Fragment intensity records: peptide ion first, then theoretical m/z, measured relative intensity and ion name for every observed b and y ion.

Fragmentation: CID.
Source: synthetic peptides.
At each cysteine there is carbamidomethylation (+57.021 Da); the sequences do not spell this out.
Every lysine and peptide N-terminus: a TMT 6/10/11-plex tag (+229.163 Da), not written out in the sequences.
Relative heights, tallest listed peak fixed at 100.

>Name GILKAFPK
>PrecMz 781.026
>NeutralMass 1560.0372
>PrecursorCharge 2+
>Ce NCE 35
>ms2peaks
(287.192, 6) (b1)
(376.276, 19) (y1)
(400.276, 14) (b2)
(435.812, 3) (b4++)
(471.331, 17) (b5++)
(473.328, 100) (y2)
(513.360, 13) (b3)
(524.850, 10) (y5++)
(544.865, 17) (b6++)
(581.392, 11) (y6++)
(593.392, 3) (b7++)
(620.397, 24) (y3)
(637.934, 10) (y7++)
(691.434, 30) (y4)
(870.618, 48) (b4)
(941.655, 45) (b5)
(1048.692, 17) (y5)
(1088.723, 80) (b6)
(1161.776, 14) (y6)
(1185.776, 3) (b7)
(1274.860, 2) (y7)

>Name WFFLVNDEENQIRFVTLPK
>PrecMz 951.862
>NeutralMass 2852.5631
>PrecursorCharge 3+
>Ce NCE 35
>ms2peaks
(376.276, 12) (y1)
(416.250, 19) (b1)
(473.328, 71) (y2)
(545.353, 3) (y7++)
(563.318, 23) (b2)
(586.413, 9) (y3)
(601.895, 3) (y8++)
(665.924, 5) (y9++)
(687.460, 17) (y4)
(710.386, 27) (b3)
(722.945, 41) (y10++)
(786.529, 10) (y5)
(787.467, 31) (y11++)
(823.470, 35) (b4)
(851.988, 100) (y12++)
(909.502, 14) (y13++)
(922.539, 32) (b5)
(933.597, 16) (y6)
(960.994, 10) (b13++)
(966.523, 18) (y14++)
(1016.057, 31) (y15++)
(1034.528, 9) (b14++)
(1036.582, 9) (b6)
(1072.599, 38) (y16++)
(1084.062, 20) (b15++)
(1089.698, 3) (y7)
(1134.586, 21) (b16++)
(1146.134, 44) (y17++)
(1151.609, 37) (b7)
(1191.128, 13) (b17++)
(1202.782, 4) (y8)
(1219.668, 61) (y18++)
(1239.655, 3) (b18++)
(1280.651, 9) (b8)
(1330.841, 2) (y9)
(1409.694, 10) (b9)
(1444.884, 2) (y10)
(1523.737, 3) (b10)
(1573.926, 3) (y11)
(1651.795, 2) (b11)
(1702.969, 2) (y12)
(1764.879, 2) (b12)
(1932.039, 1) (y14)

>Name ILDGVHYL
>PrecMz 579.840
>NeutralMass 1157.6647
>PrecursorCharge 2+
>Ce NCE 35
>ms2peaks
(295.165, 5) (y2)
(432.224, 10) (y3)
(432.761, 100) (b6++)
(514.292, 56) (b7++)
(588.314, 7) (y5)
(628.387, 3) (b4)
(727.455, 36) (b5)
(864.514, 10) (b6)

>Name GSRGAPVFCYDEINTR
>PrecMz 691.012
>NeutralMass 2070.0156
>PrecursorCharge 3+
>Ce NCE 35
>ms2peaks
(265.666, 2) (b3++)
(276.167, 2) (y2)
(287.192, 1) (b1)
(294.177, 2) (b4++)
(329.695, 4) (b5++)
(374.224, 1) (b2)
(378.222, 4) (b6++)
(390.210, 5) (y3)
(427.756, 9) (b7++)
(501.290, 17) (b8++)
(503.294, 27) (y4)
(530.325, 2) (b3)
(535.732, 12) (y8++)
(581.305, 30) (b9++)
(587.346, 1) (b4)
(609.266, 2) (y9++)
(632.336, 70) (y5)
(658.383, 8) (b5)
(662.837, 12) (b10++)
(707.327, 2) (y11++)
(720.351, 100) (b11++)
(747.363, 20) (y6)
(771.356, 11) (y13++)
(784.872, 46) (b12++)
(841.414, 20) (b13++)
(849.407, 1) (y14++)
(854.505, 9) (b7)
(892.923, 3) (y15++)
(898.435, 17) (b14++)
(910.427, 24) (y7)
(948.959, 12) (b15++)
(1001.573, 5) (b8)
(1070.457, 18) (y8)
(1161.604, 2) (b9)
(1217.526, 11) (y9)
(1316.594, 2) (y10)
(1413.647, 4) (y11)
(1541.705, 1) (y13)

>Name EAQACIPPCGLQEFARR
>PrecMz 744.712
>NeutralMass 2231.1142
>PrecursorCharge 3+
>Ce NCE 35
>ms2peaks
(275.166, 8) (y4++)
(331.220, 6) (y2)
(359.213, 11) (b1)
(402.257, 6) (y3)
(403.717, 3) (y6++)
(430.250, 10) (b2)
(488.770, 11) (y8++)
(549.326, 8) (y4)
(558.308, 21) (b3)
(617.311, 14) (y10++)
(629.346, 32) (b4)
(665.838, 97) (y11++)
(678.368, 5) (y5)
(722.380, 100) (y12++)
(789.376, 57) (b5)
(802.395, 6) (y13++)
(806.427, 5) (y6)
(837.914, 19) (y14++)
(901.943, 10) (y15++)
(902.460, 67) (b6)
(919.511, 5) (y7)
(937.462, 41) (y16++)
(976.532, 5) (y8)
(999.513, 5) (b7)
(1029.509, 43) (b16++)
(1096.566, 2) (b8)
(1233.616, 2) (y10)
(1313.618, 24) (b10)
(1330.668, 30) (y11)
(1683.803, 3) (b13)

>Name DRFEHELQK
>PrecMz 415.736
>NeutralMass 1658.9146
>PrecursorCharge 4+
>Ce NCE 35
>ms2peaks
(251.153, 2) (b2++)
(252.671, 12) (y2++)
(305.494, 6) (b5+++)
(338.192, 1) (y6+++)
(345.197, 19) (b1)
(373.734, 1) (y4++)
(376.276, 67) (y1)
(386.203, 2) (b7+++)
(387.215, 98) (y7+++)
(389.208, 7) (b4++)
(428.889, 42) (b8+++)
(439.249, 29) (y8+++)
(442.264, 1) (y5++)
(457.738, 93) (b5++)
(504.334, 90) (y2)
(506.785, 3) (y6++)
(522.259, 100) (b6++)
(578.801, 50) (b7++)
(580.319, 2) (y7++)
(617.418, 4) (y3)
(642.830, 2) (b8++)

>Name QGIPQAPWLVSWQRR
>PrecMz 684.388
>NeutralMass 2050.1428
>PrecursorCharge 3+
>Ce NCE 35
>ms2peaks
(230.143, 9) (y3++)
(323.183, 2) (y4++)
(331.220, 3) (y2)
(358.229, 15) (b1)
(366.699, 3) (y5++)
(415.250, 25) (b2)
(416.233, 8) (y6++)
(459.279, 2) (y3)
(472.775, 4) (y7++)
(528.334, 100) (b3)
(565.815, 1) (y8++)
(614.341, 29) (y9++)
(625.387, 2) (b4)
(645.358, 3) (y4)
(649.859, 9) (y10++)
(713.889, 2) (y11++)
(732.390, 8) (y5)
(753.446, 28) (b5)
(762.415, 56) (y12++)
(818.957, 7) (y13++)
(824.483, 61) (b6)
(831.458, 6) (y6)
(847.468, 76) (y14++)
(939.023, 60) (b14++)
(944.542, 2) (y7)
(1107.615, 6) (b8)
(1220.699, 2) (b9)
(1227.675, 3) (y9)
(1319.767, 1) (b10)

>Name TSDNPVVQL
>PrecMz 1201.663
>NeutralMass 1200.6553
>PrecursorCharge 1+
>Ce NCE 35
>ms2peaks
(418.250, 2) (b2)
(533.277, 48) (b3)
(555.350, 2) (y5)
(647.320, 34) (b4)
(669.393, 1) (y6)
(744.373, 13) (b5)
(843.441, 61) (b6)
(942.509, 100) (b7)
(1070.568, 84) (b8)

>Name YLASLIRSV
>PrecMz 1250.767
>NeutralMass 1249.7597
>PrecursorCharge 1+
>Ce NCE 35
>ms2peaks
(393.234, 16) (b1)
(474.303, 3) (y4)
(506.318, 33) (b2)
(577.355, 49) (b3)
(587.388, 5) (y5)
(664.387, 65) (b4)
(674.420, 5) (y6)
(745.457, 7) (y7)
(777.471, 91) (b5)
(858.541, 7) (y8)
(890.555, 100) (b6)
(1046.656, 82) (b7)
(1133.688, 75) (b8)

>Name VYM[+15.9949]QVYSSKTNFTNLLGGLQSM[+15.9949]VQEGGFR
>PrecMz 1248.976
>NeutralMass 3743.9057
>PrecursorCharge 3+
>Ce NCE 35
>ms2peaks
(436.230, 8) (y4)
(693.331, 8) (y6)
(792.400, 17) (y7)
(831.452, 8) (b10++)
(866.464, 8) (b5)
(888.474, 8) (b11++)
(962.008, 25) (b12++)
(1012.532, 25) (b13++)
(1026.467, 17) (y9)
(1029.528, 17) (b6)
(1069.553, 25) (b14++)
(1093.039, 17) (y20++)
(1126.095, 75) (b15++)
(1154.526, 17) (y10)
(1182.637, 100) (b16++)
(1211.148, 33) (b17++)
(1296.201, 33) (b19++)
(1324.631, 25) (y12)
(1360.230, 25) (b20++)
(1381.653, 50) (y13)
(1440.232, 8) (y24++)
(1477.264, 17) (b22++)
(1494.737, 25) (y14)
(1526.798, 17) (b23++)
(1590.827, 17) (b24++)
(1607.821, 8) (y15)
(1627.313, 8) (y27++)
(1655.349, 25) (b25++)
(1721.864, 8) (y16)
(1785.904, 25) (b28++)

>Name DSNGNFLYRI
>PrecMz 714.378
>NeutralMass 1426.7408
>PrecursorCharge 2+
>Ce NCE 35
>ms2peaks
(345.197, 75) (b1)
(432.229, 38) (b2)
(546.272, 25) (b3)
(603.294, 12) (b4)
(648.830, 100) (b9++)
(717.336, 38) (b5)
(864.405, 88) (b6)
(882.483, 25) (y7)
(977.489, 100) (b7)
(996.526, 12) (y8)
(1083.558, 88) (y9)
(1140.552, 38) (b8)

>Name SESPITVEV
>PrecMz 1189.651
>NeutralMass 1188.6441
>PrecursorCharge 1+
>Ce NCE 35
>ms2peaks
(446.245, 15) (b2)
(533.277, 28) (b3)
(630.330, 3) (b4)
(657.382, 4) (y6)
(743.414, 44) (b5)
(744.414, 3) (y7)
(844.461, 62) (b6)
(873.456, 2) (y8)
(943.530, 82) (b7)
(1072.572, 100) (b8)

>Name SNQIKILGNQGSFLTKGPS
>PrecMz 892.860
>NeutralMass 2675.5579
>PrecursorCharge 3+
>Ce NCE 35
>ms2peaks
(431.245, 3) (b2)
(515.326, 36) (b5++)
(559.304, 10) (b3)
(571.869, 28) (b6++)
(617.382, 16) (y4)
(625.851, 2) (y10++)
(628.411, 41) (b7++)
(656.921, 11) (b8++)
(672.388, 9) (b4)
(682.872, 2) (y11++)
(711.383, 4) (y12++)
(713.943, 27) (b9++)
(718.430, 24) (y5)
(767.925, 2) (y13++)
(777.972, 33) (b10++)
(806.483, 100) (b11++)
(824.467, 3) (y14++)
(831.514, 21) (y6)
(849.999, 28) (b12++)
(923.533, 21) (b13++)
(978.582, 13) (y7)
(980.075, 19) (b14++)
(1003.096, 7) (y15++)
(1029.646, 7) (b5)
(1030.599, 13) (b15++)
(1059.638, 4) (y16++)
(1065.614, 13) (y8)
(1122.636, 23) (y9)
(1123.667, 15) (y17++)
(1142.730, 6) (b6)
(1209.228, 3) (b16++)
(1237.739, 7) (b17++)
(1250.694, 11) (y10)
(1255.814, 5) (b7)
(1312.835, 4) (b8)
(1364.737, 3) (y11)
(1421.759, 13) (y12)
(1426.878, 4) (b9)
(1534.843, 6) (y13)
(1554.937, 2) (b10)
(1611.958, 1) (b11)
(1647.927, 2) (y14)

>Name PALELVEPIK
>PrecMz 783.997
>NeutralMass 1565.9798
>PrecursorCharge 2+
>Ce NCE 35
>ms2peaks
(376.276, 22) (y1)
(398.260, 19) (b2)
(464.307, 2) (y6++)
(489.360, 4) (y2)
(511.344, 17) (b3)
(528.829, 2) (y7++)
(585.371, 10) (y8++)
(586.413, 100) (y3)
(620.889, 12) (y9++)
(640.387, 53) (b4)
(715.455, 35) (y4)
(753.471, 64) (b5)
(814.524, 31) (y5)
(852.539, 63) (b6)
(927.608, 35) (y6)
(981.582, 79) (b7)
(1056.650, 22) (y7)
(1078.635, 4) (b8)
(1169.734, 10) (y8)
(1191.719, 15) (b9)
(1240.771, 4) (y9)